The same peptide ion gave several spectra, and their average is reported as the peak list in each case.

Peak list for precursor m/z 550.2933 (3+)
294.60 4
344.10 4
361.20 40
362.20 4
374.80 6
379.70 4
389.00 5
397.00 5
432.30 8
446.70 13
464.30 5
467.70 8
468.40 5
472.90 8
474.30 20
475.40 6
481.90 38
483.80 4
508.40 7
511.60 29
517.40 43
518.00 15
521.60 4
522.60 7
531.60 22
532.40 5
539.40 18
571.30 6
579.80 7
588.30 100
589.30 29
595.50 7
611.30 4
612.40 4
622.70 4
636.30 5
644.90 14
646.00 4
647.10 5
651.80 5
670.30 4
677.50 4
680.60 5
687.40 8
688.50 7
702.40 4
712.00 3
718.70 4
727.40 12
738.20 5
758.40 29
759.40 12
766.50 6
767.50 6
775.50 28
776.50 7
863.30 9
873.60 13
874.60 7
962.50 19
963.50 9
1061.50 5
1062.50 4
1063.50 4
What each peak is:
m/z 361.20: y3 +ADR
m/z 474.30: y4 +I
m/z 588.30: y5 +N
m/z 687.40: y6 +V
m/z 758.40: y7 +A
m/z 873.60: y8 +D
m/z 677.50: y12++
m/z 775.50: y14++ +PV
m/z 517.40: y14+++
m/z 446.70: b8++
m/z 962.50: b9 +A
m/z 481.90: b9++
m/z 1061.50: b10 +V
m/z 531.60: b10++
m/z 644.90: b12++ +NI
m/z 571.30: y5-NH3
m/z 362.20: y3 13C
m/z 475.40: y4 13C
m/z 589.30: y5 13C
m/z 759.40: y7 13C
m/z 874.60: y8 13C
m/z 963.50: b9 13C
m/z 1062.50: b10 13C
Sequence: VPVEHTLDAVNIADR (prob. 0.99)
Molecular formula: C71H117N21O24 | Protein: Protease 3 (ptrA, P05458) | Protein positions: 422-436

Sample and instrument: Organism: Escherichia coli. How were the ions fragmented? By CID. Fragment tolerance: 0.5 m/z.